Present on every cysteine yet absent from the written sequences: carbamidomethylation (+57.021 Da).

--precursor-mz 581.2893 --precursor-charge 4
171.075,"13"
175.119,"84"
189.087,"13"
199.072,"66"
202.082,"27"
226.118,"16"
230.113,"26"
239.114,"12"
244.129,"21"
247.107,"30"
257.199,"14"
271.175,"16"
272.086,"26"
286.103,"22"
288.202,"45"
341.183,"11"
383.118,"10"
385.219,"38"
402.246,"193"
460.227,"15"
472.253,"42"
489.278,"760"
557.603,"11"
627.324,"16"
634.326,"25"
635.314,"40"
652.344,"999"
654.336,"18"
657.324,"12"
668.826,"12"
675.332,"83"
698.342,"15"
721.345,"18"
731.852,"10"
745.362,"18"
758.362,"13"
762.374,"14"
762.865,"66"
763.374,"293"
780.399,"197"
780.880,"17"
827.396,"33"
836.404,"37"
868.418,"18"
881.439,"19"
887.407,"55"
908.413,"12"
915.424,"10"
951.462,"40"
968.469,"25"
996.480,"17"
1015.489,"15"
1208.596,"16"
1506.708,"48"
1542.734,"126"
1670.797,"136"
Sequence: [+42.0106]-SSSDKKPDKHTTSTQYSNLR
ID confidence: firm
Modifications: acetylation on the N-terminus
Share of listed intensity explained: 90%
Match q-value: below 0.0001
Organism: Sordaria macrospora
Neutral mass: 2321.128 Da
Order not shown by the fragments: S1-K6, P7-D8, K9-T12
Labelled peaks: 175.119 (y1), 189.087 (a2), 199.072 (b2-H2O), 202.082 (internal SN), 230.113 (internal TQ), 239.114 (internal HT), 244.129 (internal DK), 257.199 (internal KK), 271.175 (y2-NH3), 286.103 (b3-H2O), 288.202 (y2), 341.183 (internal KPD), 385.219 (y3-NH3), 402.246 (y3), 472.253 (y4-NH3), 489.278 (y4), 557.603 (b15^3), 634.326 (y5-H2O), 635.314 (y5-NH3), 652.344 (y5), 657.324 (b6-H2O), 668.826 (b12-H2O^2), 675.332 (b6), 721.345 (b13^2), 762.865 (b14-H2O^2), 763.374 (y6-NH3), 780.399 (y6), 827.396 (b15-NH3^2), 881.439 (y7), 887.407 (b8), 951.462 (y8-NH3), 968.469 (y8), 1542.734 (b14), 1670.797 (b15)

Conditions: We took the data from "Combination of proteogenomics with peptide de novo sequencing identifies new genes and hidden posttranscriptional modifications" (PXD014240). Derived from Sordaria macrospora. Conditions of this sample: strain: R19027 (wild type); genotype: wild type; genome: PRJNA391581; material: mycelium; time: 7 days; medium: BMM liquid medium; method: trypsin digestion, pH 8. Enzyme: trypsin.